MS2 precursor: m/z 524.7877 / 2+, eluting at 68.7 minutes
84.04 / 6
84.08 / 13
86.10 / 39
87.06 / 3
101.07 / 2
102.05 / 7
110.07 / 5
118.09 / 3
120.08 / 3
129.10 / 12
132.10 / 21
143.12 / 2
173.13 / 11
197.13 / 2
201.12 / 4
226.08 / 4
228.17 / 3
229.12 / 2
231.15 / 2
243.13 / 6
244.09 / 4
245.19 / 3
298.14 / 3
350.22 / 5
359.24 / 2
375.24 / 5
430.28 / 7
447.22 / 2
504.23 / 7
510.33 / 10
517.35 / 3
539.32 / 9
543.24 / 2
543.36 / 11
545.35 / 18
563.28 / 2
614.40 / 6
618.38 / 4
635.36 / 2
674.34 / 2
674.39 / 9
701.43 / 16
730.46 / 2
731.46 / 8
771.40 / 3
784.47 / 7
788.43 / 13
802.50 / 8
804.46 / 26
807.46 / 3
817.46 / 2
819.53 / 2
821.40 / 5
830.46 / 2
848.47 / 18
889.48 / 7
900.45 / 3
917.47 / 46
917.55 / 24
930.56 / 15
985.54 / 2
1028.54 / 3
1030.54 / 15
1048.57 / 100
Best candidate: KVFGLENEL
Certainty: 99%
Other candidates: nothing close
PTMs: none
Molecular formula: C48H77N11O15
Theoretical neutral mass: 1047.5601 Da
Precursor mass error: +0.7 ppm
Backbone bonds with an ion: 6 of 8
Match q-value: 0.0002
Protein's organism: Homo sapiens
Fragment ions:
- 84.04: immonium E-H2O
- 84.08: immonium K-NH3
- 86.10: immonium L/I
- 87.06: immonium N
- 102.05: immonium E
- 120.08: immonium F
- 132.10: y1
- 228.17: b2
- 243.13: y2-H2O
- 375.24: b3
- 447.22: internal-FGLE
- 504.23: y4
- 517.35: a5
- 545.35: b5
- 674.34: y6
- 674.39: b6
- 771.40: b7-NH3
- 788.43: b7
- 821.40: y7
- 889.48: a8
- 900.45: b8-NH3
- 917.47: b8
- 1048.57: prec
Apparently also in the isolation window: SLM(+15.99)SALAARL, 2+, precursor 524.80. Ions: b2 201.12, y3 359.24, y4 430.28, y5 543.36, y6 614.40, y7 701.43, y8 848.47

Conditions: Source species: Homo sapiens. No protease was used to prepare these peptides. The instrument used was Orbitrap Fusion.